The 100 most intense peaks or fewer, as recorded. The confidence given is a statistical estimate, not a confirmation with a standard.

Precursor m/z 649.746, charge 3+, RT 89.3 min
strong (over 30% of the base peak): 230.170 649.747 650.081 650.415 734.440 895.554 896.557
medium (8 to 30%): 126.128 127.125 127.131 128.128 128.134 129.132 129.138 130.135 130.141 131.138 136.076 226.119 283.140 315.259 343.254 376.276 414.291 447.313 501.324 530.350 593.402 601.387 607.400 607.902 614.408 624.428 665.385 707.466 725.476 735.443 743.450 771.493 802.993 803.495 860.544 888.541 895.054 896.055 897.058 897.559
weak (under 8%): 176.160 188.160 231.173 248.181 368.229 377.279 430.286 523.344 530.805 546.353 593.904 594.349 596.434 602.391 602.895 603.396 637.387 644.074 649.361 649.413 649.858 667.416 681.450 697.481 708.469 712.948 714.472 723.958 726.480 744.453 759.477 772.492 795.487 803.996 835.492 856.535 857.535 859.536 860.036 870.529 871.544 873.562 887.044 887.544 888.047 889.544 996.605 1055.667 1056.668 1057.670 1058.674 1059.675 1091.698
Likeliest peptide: [TMT6plex]-ISALELK[TMT6plex]PNFK[TMT6plex]
Estimated confidence: very high
Molecular formula: C83[13C]12H158N17[15N]3O22; Monoisotopic mass: 1946.2173 Da; Share of listed intensity explained: 63%; Neutral mass: 1946.216 Da; Order not shown by the fragments: none
Interpreted peaks:
- y1+, 376.276
- y2+, 523.344
- y3+, 637.387
- y4+, 734.440
- y5+, 1091.698
- y5++, 546.353
- y6++, 602.895
- y7++, 667.416
- y8++, 723.958
- y9++, 759.477
- y10++, 802.993
- b1+, 343.254
- b2+, 430.286
- b3+, 501.324
- b4+, 614.408
- b5+, 743.450
- b6+, 856.535
- b7++, 607.400
- b9++, 712.948
- a1+, 315.259
- p-NH3+++, 644.074
- p+++, 649.747
- whole tag, 230.170
- reporter ion, 126.128
- reporter ion, 127.125
- reporter ion, 127.131
- reporter ion, 128.128
- reporter ion, 128.134
- reporter ion, 129.132
- reporter ion, 129.138
- reporter ion, 130.135
- reporter ion, 130.141
- reporter ion, 131.138
- whole tag isotope, 231.173
- y1+ isotope, 377.279
- y6++ isotope, 603.396
- b7++ isotope, 607.902
- p+++ isotope, 650.081
- p+++ 2nd isotope, 650.415
- y4+ isotope, 735.443
- b5+ isotope, 744.453
- y10++ isotope, 803.495
- y10++ 2nd isotope, 803.996
- b6+ isotope, 857.535
Another precursor seems to contribute: [TMT6plex]-LAPITYPQGLAM[Oxidation]AK[TMT6plex] (3+), giving b2+ 414.291, y2+ 447.313, y3+ 594.349, b4+ 624.428, y4+ 665.385, b5+ 725.476, y6+ 835.492, b6+ 888.541

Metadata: The sample was prepared from Drosophila melanogaster. Sample conditions: run type: fraction series; strain: w1118; material: thorax (skeletal muscle), male; mixed conditions: age 1 week and 8 weeks; fraction: 14. Digestion was done with trypsin. Data were collected with HCD fragmentation on Orbitrap Fusion.